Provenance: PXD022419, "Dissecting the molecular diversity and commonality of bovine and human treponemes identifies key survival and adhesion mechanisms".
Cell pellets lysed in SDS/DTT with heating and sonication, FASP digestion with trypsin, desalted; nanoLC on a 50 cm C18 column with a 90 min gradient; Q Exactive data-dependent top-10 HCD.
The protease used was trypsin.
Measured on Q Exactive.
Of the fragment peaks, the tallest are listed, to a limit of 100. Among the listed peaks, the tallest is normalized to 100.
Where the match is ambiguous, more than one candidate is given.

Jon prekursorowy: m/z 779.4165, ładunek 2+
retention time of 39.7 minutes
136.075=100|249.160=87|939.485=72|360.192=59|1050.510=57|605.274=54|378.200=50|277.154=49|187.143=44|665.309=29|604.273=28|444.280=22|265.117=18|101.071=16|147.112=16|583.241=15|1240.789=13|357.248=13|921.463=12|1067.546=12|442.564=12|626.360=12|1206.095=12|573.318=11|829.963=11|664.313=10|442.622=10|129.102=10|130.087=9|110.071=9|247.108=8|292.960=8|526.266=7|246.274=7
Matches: {"IYTIQGTAHESPLK": "99%"}
Formula: C70H112N18O22; Mass error: -0.9 ppm; Explained intensity: 70%; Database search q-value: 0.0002; Protein: Endonuclease/exonuclease/phosphatase domain-containing protein (HMPREF9195_00879, A0AA87NV39); Residues: 335-348; Observed mass: 1556.818 Da
Interpreted peaks:
Y immonium: 136.075
a2: 249.160
y9: 939.485
b3-H2O: 360.192
y10-NH3: 1050.510
b3: 378.200
b2: 277.154
y4: 444.280
int. YT: 265.117
Q immonium: 101.071
y1: 147.112
y3: 357.248
y9-H2O: 921.463
y10: 1067.546
y5: 573.318
y1-H2O: 129.102
y1-NH3: 130.087
H immonium: 110.071
int. YT-H2O: 247.108